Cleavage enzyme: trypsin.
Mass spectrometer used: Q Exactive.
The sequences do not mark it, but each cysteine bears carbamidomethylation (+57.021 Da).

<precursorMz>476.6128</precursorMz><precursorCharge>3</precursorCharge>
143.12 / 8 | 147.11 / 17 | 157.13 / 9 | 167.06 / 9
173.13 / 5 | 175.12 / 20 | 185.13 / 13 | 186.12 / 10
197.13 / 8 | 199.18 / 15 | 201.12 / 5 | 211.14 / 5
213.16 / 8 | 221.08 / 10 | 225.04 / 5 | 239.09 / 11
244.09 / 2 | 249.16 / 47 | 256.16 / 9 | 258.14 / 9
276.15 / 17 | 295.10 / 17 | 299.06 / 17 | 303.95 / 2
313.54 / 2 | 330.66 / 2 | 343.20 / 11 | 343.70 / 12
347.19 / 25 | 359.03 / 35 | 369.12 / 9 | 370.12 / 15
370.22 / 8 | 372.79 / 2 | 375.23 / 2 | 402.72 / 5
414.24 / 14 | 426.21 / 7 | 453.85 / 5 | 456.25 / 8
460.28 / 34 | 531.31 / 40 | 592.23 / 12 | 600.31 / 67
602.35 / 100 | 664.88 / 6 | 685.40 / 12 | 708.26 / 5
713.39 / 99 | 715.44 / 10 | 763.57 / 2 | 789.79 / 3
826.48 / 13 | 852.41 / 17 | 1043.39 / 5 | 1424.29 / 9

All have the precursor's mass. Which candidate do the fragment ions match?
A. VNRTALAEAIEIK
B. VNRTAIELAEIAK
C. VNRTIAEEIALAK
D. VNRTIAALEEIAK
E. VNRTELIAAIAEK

E: VNRTELIAAIAEK. A count of matched b and y ions gives 3 for A, 5 for B, 3 for C, 4 for D and 12 for E.

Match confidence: confident, 99%
Interpreted peaks: 147.11 -> y1+ +K | 276.15 -> y2+ +E | 347.19 -> y3+ +A | 460.28 -> y4+ +I | 531.31 -> y5+ +A | 602.35 -> y6+ +A | 715.44 -> y7+ +I | 664.88 -> y12++ | 370.22 -> b3+ +VNR | 600.31 -> b5+ +TE | 713.39 -> b6+ +L | 826.48 -> b7+ +I | 258.14 -> y2-H2O+ | 186.12 -> a2+ | 685.40 -> a6+ | 157.13 -> internal IA-CO | 185.13 -> internal IA | 256.16 -> internal IAA